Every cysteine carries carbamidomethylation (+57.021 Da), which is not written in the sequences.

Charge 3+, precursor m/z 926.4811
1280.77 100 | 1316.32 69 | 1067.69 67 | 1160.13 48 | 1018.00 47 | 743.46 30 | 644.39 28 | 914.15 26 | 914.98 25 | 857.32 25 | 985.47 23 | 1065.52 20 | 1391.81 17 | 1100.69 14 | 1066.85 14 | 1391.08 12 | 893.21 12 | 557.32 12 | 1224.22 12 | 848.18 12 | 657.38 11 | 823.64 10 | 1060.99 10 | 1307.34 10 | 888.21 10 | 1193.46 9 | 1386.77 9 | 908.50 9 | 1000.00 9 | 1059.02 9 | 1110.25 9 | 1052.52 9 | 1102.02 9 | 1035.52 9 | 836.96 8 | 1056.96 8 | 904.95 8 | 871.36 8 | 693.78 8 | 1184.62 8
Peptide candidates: {"[Gln->pyro-Glu]-QIFWVTAHVPTQSWQNQVNAQIAK": "99%"}
Elemental formula: C128H189N35O35
Monoisotopic mass: 2776.4085 Da
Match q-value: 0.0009
Source protein: Acyltransferase (lp_0856, F9UM68)
Position in protein: 584-607
Assignments:
| m/z | ion |
|---|---|
| 644.39 | y6 |
| 743.46 | y7 |
| 871.36 | y8 |
| 985.47 | y9 |
| 557.32 | y10^2 |
| 1386.77 | y12 |
| 693.78 | y12^2 |
| 857.32 | y15^2 |
| 1060.99 | y19^2 |
| 657.38 | b5 |
| 1065.52 | b9 |
| 1391.81 | b12 |
| 1018.00 | b17^2 |
| 1067.69 | b18^2 |
| 1160.13 | b20^2 |
| 1224.22 | b21^2 |
| 1280.77 | b22^2 |
| 1316.32 | b23^2 |
| 1307.34 | b23-H2O^2 |
| 1059.02 | b18-NH3^2 or b18-H2O^2 |

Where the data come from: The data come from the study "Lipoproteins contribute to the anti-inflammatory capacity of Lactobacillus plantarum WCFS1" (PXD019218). Taxonomy: Lactiplantibacillus plantarum WCFS1. Recorded for this sample: strain: WCFS1; material: culture supernatant proteins; medium: chemically defined medium; extract: TCA precipitation, SDS-PAGE gel slices; genotype: lgt deletion mutant; fraction: gel slice 5. Protease used: trypsin. MS/MS on LTQ Orbitrap, fragmentation by CID. Fragment masses are of low resolution, good to about 0.5 m/z.